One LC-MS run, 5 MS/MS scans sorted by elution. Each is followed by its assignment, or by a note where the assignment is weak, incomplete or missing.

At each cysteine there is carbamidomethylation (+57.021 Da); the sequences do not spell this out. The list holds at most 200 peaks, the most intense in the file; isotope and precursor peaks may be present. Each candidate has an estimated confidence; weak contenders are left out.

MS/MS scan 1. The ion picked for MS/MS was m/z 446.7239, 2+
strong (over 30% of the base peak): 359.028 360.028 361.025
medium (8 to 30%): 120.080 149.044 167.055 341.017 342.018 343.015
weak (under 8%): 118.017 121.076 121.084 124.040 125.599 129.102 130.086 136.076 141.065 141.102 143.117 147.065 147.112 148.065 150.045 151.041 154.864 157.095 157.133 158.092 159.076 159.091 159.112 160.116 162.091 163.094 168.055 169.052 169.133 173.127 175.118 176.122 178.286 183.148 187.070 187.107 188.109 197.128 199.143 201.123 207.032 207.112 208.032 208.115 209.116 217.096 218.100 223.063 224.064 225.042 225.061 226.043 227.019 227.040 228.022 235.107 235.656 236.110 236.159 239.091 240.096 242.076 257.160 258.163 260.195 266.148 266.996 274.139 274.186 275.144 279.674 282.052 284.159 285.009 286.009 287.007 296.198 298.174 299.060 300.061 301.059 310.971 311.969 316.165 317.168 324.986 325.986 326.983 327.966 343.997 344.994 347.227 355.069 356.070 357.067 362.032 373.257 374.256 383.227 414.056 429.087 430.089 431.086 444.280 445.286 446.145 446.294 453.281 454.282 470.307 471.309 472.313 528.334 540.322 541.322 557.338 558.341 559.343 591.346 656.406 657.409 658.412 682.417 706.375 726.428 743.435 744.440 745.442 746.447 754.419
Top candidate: GEDFPSLK, 60%; something unlisted, 40%
Annotated peaks:
147.11 → y1
260.20 → y2
347.23 → y3
444.28 → y4
591.35 → y5
706.38 → y6
187.07 → b2
129.10 → y1-H2O
130.09 → y1-NH3
159.08 → a2
120.08 → imm F
121.08 → imm F M+1
445.29 → y4 M+1
Likely also present: FSVSPVVR, charge 2, m/z 445.76; its peaks: y1 175.12, b2 235.11, y2 274.19, y3 373.26, y4 470.31, y5 557.34, y6 656.41

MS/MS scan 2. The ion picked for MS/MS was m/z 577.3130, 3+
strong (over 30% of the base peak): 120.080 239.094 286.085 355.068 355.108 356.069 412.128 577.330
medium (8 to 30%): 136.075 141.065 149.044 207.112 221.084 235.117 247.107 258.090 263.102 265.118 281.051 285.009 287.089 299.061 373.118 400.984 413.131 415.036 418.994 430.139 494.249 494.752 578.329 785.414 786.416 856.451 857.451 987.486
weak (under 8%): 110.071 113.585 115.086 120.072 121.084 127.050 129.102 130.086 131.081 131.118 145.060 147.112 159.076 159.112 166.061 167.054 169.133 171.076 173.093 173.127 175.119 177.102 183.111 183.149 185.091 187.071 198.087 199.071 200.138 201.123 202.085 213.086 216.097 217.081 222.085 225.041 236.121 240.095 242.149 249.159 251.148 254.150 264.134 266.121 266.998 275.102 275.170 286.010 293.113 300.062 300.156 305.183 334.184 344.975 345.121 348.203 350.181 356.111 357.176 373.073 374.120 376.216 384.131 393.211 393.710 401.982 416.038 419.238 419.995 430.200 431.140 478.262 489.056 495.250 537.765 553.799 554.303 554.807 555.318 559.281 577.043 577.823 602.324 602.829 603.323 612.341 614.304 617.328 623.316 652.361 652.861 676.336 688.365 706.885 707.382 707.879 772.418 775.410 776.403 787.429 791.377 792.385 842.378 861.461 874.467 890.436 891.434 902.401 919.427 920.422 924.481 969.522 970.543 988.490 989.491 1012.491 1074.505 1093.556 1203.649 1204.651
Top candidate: ADIQVPHIAPPSQTQK, 90%
Molecular formula: C76H124N22O24; Calculated mass: 1728.9159 Da; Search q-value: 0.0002
Annotated peaks:
147.11 → y1
275.17 → y2
376.22 → y3
688.37 → y6
785.41 → y7
393.21 → y7++
856.45 → y8
969.52 → y9
553.80 → y10++
1203.65 → y11
602.32 → y11++
187.07 → b2
300.16 → b3
874.47 → b8
129.10 → y1-H2O
130.09 → y1-NH3
706.89 → y13-H2O++
707.38 → y13-NH3++
159.08 → a2
110.07 → imm H
393.71 → y7++ M+1
554.30 → y10++ M+1
554.81 → y10++ M+2
602.83 → y11++ M+1
707.88 → y13-NH3++ M+1
786.42 → y7 M+1
857.45 → y8 M+1
1204.65 → y11 M+1
Likely also present: EYFDTSPDYGHLASK, charge 3, m/z 577.26; its peaks: b2 293.11, y3 305.18, y6 612.34, y7 775.41, y8 890.44, y9 987.49

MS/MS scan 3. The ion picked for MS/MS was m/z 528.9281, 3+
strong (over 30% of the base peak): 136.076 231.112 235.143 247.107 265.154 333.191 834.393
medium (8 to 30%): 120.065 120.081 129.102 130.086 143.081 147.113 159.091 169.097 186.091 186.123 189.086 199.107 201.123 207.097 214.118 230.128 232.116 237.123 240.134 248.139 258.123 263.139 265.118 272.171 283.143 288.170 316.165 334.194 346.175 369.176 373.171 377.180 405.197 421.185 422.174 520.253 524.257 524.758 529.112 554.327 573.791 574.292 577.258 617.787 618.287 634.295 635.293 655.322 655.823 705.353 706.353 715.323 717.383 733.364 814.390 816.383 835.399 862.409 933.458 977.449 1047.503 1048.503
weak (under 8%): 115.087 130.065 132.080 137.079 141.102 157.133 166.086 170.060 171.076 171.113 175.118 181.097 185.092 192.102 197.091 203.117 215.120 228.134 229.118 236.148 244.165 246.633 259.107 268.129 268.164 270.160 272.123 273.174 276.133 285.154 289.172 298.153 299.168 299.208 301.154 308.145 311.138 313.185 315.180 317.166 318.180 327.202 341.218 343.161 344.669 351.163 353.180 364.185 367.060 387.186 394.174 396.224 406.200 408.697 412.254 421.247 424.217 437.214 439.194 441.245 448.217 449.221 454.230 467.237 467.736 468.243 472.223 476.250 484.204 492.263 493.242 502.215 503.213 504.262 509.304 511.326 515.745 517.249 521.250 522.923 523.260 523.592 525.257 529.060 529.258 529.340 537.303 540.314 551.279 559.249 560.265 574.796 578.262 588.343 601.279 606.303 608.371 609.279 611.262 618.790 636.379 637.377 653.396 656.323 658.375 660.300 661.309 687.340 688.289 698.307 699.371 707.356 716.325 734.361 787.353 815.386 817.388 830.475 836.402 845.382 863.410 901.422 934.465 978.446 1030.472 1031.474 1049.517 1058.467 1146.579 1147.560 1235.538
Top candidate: QFYVNVEKEDWK, 99%
Molecular formula: C74H105N17O22; Calculated mass: 1583.7620 Da; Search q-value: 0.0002
Annotated peaks:
147.11 → y1
333.19 → y2
448.22 → y3
577.26 → y4
705.35 → y5
353.18 → y5++
834.39 → y6
933.46 → y7
467.24 → y7++
1047.50 → y8
524.26 → y8++
1146.58 → y9
573.79 → y9++
655.32 → y10++
437.21 → y10+++
276.13 → b2
439.19 → b3
129.10 → y1-H2O
130.09 → y1-NH3
315.18 → y2-H2O
316.17 → y2-NH3
559.25 → y4-H2O
687.34 → y5-H2O
344.67 → y5-NH3++
816.38 → y6-H2O
408.70 → y6-H2O++
1030.47 → y8-NH3
515.75 → y8-NH3++
258.12 → b2-H2O
259.11 → b2-NH3
421.19 → b3-H2O
422.17 → b3-NH3
520.25 → b4-H2O
634.30 → b5-H2O
733.36 → b6-H2O
862.41 → b7-H2O
617.79 → b10-H2O++
248.14 → a2
522.92 → parent-H2O+++
186.12 → internal-VN-CO
201.12 → internal-VE-CO
214.12 → internal-VN
229.12 → internal-VE
235.14 → internal-YV-CO
263.14 → internal-YV
283.14 → internal-FY-CO
311.14 → internal-FY
313.19 → internal-VNV
343.16 → internal-NVE
369.18 → internal-EKE-H2O
373.17 → internal-KED
377.18 → internal-YVN
387.19 → internal-EKE
476.25 → internal-YVNV
502.22 → internal-EKED
120.08 → imm F
136.08 → imm Y
159.09 → imm W
137.08 → imm Y M+1
215.12 → internal-VN M+1
236.15 → internal-YV-CO M+1
317.17 → y2-NH3 M+1
334.19 → y2 M+1
449.22 → y3 M+1
467.74 → y7++ M+1
523.26 → parent-H2O+++ M+1
523.59 → parent-H2O+++ M+2
524.76 → y8++ M+1
525.26 → y8++ M+2
574.29 → y9++ M+1
574.80 → y9++ M+2
578.26 → y4 M+1
618.29 → b10-H2O++ M+1
618.79 → b10-H2O++ M+2
635.29 → b5-H2O M+1
655.82 → y10++ M+1
656.32 → y10++ M+2
706.35 → y5 M+1
707.36 → y5 M+2
734.36 → b6-H2O M+1
817.39 → y6-H2O M+1
835.40 → y6 M+1
836.40 → y6 M+2
863.41 → b7-H2O M+1
934.47 → y7 M+1
1031.47 → y8-NH3 M+1
1048.50 → y8 M+1

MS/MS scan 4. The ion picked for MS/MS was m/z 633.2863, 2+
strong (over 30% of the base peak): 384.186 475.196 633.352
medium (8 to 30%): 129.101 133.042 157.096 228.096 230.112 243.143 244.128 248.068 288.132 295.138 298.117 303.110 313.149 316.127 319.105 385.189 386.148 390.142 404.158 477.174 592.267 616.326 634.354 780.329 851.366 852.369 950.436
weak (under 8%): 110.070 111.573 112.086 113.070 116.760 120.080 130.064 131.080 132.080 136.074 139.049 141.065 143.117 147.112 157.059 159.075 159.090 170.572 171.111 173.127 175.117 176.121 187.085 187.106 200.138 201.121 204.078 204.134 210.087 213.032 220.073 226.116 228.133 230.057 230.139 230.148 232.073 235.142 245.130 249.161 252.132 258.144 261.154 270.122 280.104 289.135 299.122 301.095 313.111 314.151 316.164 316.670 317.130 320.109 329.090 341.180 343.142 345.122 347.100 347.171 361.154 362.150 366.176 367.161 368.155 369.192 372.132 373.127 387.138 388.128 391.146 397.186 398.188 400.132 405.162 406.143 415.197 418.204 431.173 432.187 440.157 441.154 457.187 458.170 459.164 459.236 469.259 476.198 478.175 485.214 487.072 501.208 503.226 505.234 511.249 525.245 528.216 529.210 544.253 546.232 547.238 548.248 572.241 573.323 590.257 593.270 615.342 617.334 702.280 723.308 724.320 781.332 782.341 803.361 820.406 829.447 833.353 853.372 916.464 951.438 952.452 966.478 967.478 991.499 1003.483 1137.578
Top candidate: WEVMDCLGQK, 90%
Molecular formula: C54H84N14O17S2; Calculated mass: 1264.5580 Da; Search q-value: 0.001
Annotated peaks:
147.11 → y1
851.37 → y7
950.44 → y8
316.13 → b2
415.20 → b3
546.23 → b4
129.10 → y1-H2O
258.14 → y2-NH3
833.35 → y7-H2O
298.12 → b2-H2O
397.19 → b3-H2O
528.22 → b4-H2O
288.13 → a2
133.04 → imm C(cam)
159.09 → imm W
289.14 → a2 M+1
299.12 → b2-H2O M+1
317.13 → b2 M+1
398.19 → b3-H2O M+1
547.24 → b4 M+1
852.37 → y7 M+1
853.37 → y7 M+2
951.44 → y8 M+1

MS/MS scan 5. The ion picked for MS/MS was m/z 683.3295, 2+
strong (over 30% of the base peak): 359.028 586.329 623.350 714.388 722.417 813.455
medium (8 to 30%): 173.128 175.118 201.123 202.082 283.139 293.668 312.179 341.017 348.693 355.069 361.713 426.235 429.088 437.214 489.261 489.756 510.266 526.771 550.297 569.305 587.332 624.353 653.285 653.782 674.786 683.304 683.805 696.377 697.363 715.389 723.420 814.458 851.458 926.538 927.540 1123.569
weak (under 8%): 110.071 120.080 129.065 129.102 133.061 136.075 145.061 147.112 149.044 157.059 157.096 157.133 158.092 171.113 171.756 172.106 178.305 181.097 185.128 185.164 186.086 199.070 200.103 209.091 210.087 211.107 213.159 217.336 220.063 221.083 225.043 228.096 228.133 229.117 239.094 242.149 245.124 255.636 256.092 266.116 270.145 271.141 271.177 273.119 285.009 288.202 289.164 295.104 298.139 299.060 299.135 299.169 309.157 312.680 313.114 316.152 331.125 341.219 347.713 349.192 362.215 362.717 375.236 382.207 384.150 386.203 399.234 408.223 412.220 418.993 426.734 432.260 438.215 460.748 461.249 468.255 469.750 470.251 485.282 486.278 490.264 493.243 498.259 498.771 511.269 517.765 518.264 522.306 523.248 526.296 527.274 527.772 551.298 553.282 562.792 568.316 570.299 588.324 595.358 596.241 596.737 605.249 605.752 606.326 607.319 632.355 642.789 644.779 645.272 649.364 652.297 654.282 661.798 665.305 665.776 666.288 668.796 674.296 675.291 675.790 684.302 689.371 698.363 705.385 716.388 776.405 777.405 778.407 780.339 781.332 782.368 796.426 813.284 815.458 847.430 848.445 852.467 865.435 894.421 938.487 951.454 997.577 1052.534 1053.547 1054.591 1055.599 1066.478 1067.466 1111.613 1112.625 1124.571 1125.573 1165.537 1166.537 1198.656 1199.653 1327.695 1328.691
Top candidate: SLVDGIEEDGFGK, 90%
Molecular formula: C59H92N14O23; Calculated mass: 1364.6460 Da; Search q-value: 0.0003
Annotated peaks:
147.11 → y1
408.22 → y4
523.25 → y5
652.30 → y6
781.33 → y7
894.42 → y8
951.45 → y9
1066.48 → y10
1165.54 → y11
201.12 → b2
129.10 → y1-H2O
173.13 → a2
120.08 → imm F
1166.54 → y11 M+1

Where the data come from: The specimen is from Arabidopsis thaliana. Digestion: trypsin. The fragmentation method was HCD, and the measurements were made on Orbitrap Fusion Lumos.